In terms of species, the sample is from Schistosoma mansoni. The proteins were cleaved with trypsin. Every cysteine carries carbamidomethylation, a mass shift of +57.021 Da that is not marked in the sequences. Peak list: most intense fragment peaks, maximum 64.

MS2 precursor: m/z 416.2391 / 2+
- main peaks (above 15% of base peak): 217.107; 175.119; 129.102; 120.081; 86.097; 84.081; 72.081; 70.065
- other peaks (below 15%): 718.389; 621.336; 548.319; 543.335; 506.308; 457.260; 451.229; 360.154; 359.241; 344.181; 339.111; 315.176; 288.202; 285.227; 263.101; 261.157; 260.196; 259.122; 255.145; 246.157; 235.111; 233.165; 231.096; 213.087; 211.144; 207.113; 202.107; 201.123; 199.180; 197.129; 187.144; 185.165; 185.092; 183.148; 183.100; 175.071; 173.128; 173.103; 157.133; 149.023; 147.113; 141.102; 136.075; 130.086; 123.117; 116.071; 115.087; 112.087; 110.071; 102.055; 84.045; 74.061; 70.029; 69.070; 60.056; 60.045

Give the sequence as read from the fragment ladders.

The precursor ion at m/z 416.2391 carries charge 2+, so its neutral mass is 830.464 Da.

Start at 19.018 (water plus a proton) and follow the y series from the C-terminus:
y1 175.119: +156.101 = R
y2 246.157: +71.038 = A
y3 359.241: +113.084 = L/I
y4 506.308: +147.067 = F
y5 621.336: +115.028 = D
y6 718.389: +97.053 = P
Final y -> MH+: 113.08 = L/I

We match the spectrum to LPDFIAR, calculated mass 830.465 Da. Note that the steps do not separate L from I.

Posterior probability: 99%
Matched peaks: 70.065: imm. P, 86.097: imm. L/I, 112.087: imm. R-NH3, 120.081: imm. F, 175.119: y1, 183.148: a2, 185.092: internal-PD-CO, 211.144: b2, 213.087: internal-PD, 246.157: y2, 263.101: internal-DF, 359.241: y3, 360.154: internal-PDF, 506.308: y4, 621.336: y5, 718.389: y6